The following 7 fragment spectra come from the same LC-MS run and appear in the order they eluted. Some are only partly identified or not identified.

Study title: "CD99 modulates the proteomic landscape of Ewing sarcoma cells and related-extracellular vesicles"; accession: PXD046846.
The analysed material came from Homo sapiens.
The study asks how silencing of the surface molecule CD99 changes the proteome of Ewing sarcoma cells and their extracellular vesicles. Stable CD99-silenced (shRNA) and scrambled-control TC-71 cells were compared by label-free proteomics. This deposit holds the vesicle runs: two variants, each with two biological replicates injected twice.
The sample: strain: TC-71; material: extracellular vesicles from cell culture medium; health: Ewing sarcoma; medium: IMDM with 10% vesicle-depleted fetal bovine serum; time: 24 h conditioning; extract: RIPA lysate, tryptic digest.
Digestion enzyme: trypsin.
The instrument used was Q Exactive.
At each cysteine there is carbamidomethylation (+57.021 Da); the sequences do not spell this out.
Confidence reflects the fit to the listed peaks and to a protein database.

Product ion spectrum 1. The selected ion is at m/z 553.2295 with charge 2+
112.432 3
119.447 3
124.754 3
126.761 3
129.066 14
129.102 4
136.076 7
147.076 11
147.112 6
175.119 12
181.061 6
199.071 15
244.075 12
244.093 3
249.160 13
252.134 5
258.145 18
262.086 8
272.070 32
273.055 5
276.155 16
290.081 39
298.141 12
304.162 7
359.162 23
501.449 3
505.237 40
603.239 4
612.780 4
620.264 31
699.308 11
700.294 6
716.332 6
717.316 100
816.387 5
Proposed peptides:
1) ECVPN[+0.9840]SNER, 0.85
Mass error: -5.5 ppm | Cleavages seen: 6 of 8 | Precursor neutral mass: 1104.444 Da | Order not fixed by the main ion series: E1-C2, S6-N7
Assignments: 717.316 [y6], 505.237 [y4], 290.081 [b2], 272.070 [b2-H2O], 620.264 [y5], 359.162 [y6^2], 175.119 [y1], 699.308 [y6-H2O], 262.086 [a2], 304.162 [y2], 700.294 [y6-NH3], 816.387 [y7], 603.239 [y5-NH3], 244.093 [int(NE)]

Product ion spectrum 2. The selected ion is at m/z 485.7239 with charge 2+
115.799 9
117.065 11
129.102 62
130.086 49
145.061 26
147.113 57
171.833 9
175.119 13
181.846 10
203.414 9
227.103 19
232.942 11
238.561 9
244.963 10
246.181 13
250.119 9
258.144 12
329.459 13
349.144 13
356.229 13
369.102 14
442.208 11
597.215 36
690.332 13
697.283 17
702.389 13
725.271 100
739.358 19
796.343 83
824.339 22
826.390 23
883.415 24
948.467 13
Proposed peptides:
1) SGSDEVQVK + a sodium ion in place of a proton (+21.982 Da) (site open), 0.90
Precursor neutral mass: 969.433 Da
Assignments: 725.271 [b7], 796.343 [a8], 129.102 [y1-H2O], 147.113 [y1], 130.086 [y1-NH3], 597.215 [b6], 145.061 [b2], 883.415 [y8], 826.390 [y7], 824.339 [b8], 739.358 [y6], 369.102 [b4], 356.229 [y3-H2O], 246.181 [y2], 117.065 [a2], 442.208 [y8^2]

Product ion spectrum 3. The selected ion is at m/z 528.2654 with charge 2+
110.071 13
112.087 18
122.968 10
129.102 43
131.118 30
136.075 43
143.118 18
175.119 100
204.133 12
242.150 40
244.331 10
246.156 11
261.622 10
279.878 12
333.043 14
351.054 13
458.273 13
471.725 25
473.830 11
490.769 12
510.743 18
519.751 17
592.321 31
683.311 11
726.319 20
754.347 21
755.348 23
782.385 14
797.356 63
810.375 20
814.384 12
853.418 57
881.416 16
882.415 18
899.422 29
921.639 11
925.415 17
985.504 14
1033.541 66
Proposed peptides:
1) LQAEAFQAR with a sodium ion in place of a proton (+21.982 Da); the site is not settled, 0.90
Precursor neutral mass: 1054.516 Da
Assignments: 175.119 [y1], 797.356 [y7-NH3], 853.418 [a8], 242.150 [b2], 592.321 [y5], 471.725 [y8^2], 726.319 [y6-NH3], 810.375 [b7], 882.415 [b8+i], 112.087 [R-NH3 immonium], 519.751 [precursor-NH3^2], 925.415 [y8-NH3], 881.416 [b8], 782.385 [a7], 814.384 [y7], 246.156 [y2]

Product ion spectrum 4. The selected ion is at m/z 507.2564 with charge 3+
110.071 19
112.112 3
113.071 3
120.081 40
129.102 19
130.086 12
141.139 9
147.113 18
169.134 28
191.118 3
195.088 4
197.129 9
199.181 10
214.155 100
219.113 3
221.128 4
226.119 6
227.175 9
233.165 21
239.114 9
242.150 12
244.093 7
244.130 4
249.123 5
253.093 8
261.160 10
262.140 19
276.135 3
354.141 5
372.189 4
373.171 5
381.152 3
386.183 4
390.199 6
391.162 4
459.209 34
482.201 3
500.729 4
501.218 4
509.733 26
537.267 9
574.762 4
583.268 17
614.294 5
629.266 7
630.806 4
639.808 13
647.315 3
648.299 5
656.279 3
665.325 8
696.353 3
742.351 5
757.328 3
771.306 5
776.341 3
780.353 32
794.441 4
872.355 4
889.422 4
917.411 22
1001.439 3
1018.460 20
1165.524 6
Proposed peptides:
1) AGILTFCVGASQAN[-17.0265]K, 0.20
2) AGILTFCVGASQ[-17.0265]ANK, 0.15
The fragments leave the site open.
Precursor neutral mass: 1518.747 Da
Assignments for the leading candidate: 214.155 [a3], 120.081 [F immonium], 459.209 [y9^2], 917.411 [y9], 129.102 [y1-H2O], 147.113 [y1], 583.268 [y11^2], 639.808 [y12^2], 242.150 [b3], 130.086 [y1-NH3], 199.181 [int(IL-CO)], 227.175 [int(IL)], 226.119 [y2-H2O], 1165.524 [y11], 249.123 [int(TF)], 630.806 [y12-H2O^2], 574.762 [y11-NH3^2], 221.128 [int(TF-CO)], 244.130 [y2], 696.353 [y13^2]

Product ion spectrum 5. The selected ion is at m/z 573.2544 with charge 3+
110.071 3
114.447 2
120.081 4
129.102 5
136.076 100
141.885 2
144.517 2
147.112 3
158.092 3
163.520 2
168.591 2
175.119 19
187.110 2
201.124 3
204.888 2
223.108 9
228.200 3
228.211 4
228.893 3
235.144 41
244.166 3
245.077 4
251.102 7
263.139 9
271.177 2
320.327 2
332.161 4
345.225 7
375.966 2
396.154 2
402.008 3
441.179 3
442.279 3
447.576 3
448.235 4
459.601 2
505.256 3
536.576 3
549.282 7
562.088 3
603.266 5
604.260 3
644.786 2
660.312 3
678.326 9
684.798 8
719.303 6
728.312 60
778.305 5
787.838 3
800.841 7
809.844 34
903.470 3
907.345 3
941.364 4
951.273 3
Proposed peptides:
1) VYSYYNLDETCIR + a sodium ion in place of a proton (+21.982 Da) (site open), 0.90
Precursor neutral mass: 1716.741 Da
Assignments: 136.076 [Y immonium], 728.312 [y11^2], 235.144 [a2], 809.844 [y12^2], 175.119 [y1], 263.139 [b2], 223.108 [int(YS-CO)], 678.326 [y5], 684.798 [y10^2], 251.102 [int(YS)], 800.841 [y12-H2O^2], 549.282 [y4], 719.303 [y11-H2O^2], 603.266 [y9^2], 448.235 [y3], 332.161 [b3-H2O], 660.312 [y5-H2O], 158.092 [y1-NH3], 441.179 [int(YYN)], 271.177 [y2-NH3]

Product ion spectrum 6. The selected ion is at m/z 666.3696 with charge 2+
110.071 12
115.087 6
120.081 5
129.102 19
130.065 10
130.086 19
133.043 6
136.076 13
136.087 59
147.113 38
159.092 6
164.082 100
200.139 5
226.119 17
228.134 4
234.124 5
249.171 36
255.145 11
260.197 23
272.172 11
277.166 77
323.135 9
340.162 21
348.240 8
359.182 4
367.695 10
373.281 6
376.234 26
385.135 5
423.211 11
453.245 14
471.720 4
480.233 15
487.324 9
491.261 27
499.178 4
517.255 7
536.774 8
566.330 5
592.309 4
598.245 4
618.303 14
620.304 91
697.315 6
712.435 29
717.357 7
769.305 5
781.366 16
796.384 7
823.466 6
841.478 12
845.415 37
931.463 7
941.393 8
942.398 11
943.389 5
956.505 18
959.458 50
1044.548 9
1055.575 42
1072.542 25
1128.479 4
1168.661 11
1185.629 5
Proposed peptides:
1) [+26.0157]-HLVDEPQNLIK, 0.80
Precursor neutral mass: 1330.725 Da
Assignments: 164.082 [b1], 620.304 [b5], 277.166 [b2], 136.087 [a1], 959.458 [b8], 1055.575 [y9], 147.113 [y1], 845.415 [b7], 249.171 [a2], 712.435 [y6], 491.261 [b4], 376.234 [b3], 1072.542 [b9], 260.197 [y2], 340.162 [int(PQN)], 129.102 [y1-H2O], 130.086 [y1-NH3], 956.505 [y8], 226.119 [int(PQ)], 480.233 [b8^2], 453.245 [int(PQNL)], 841.478 [y7], 110.071 [H immonium], 423.211 [b7^2], 1168.661 [y10], 487.324 [y4], 1044.548 [a9], 348.240 [a3], 536.774 [b9^2], 931.463 [a8], 717.357 [b6], 373.281 [y3], 823.466 [y7-H2O], 200.139 [int(NL-CO)], 566.330 [int(PQNLI)], 1185.629 [b10], 592.309 [a5], 228.134 [int(NL)], 471.720 [b8-NH3^2], 359.182 [b6^2]

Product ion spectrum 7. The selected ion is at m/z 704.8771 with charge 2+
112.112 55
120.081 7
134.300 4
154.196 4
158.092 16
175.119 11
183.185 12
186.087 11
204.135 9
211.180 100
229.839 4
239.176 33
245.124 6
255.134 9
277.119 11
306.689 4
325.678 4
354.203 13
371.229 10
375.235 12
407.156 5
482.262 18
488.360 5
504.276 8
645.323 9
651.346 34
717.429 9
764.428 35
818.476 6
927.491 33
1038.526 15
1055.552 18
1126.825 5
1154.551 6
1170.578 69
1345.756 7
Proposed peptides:
1) [+26.0157]-VLDQYIFELSR, 0.85
Mass error: -0.1 ppm | Cleavages seen: 8 of 10 | Precursor neutral mass: 1407.740 Da | Order not fixed by the main ion series: V1-L2, L9-S10
Assignments: 211.180 [a2], 1170.578 [y9], 764.428 [y6], 651.346 [y5], 239.176 [b2], 927.491 [y7], 482.262 [b4], 1055.552 [y8], 158.092 [y1-NH3], 1038.526 [y8-NH3], 354.203 [b3], 375.235 [y3], 175.119 [y1], 277.119 [int(FE)], 645.323 [b5], 504.276 [y4], 120.081 [F immonium], 245.124 [y2-NH3], 407.156 [int(DQY)]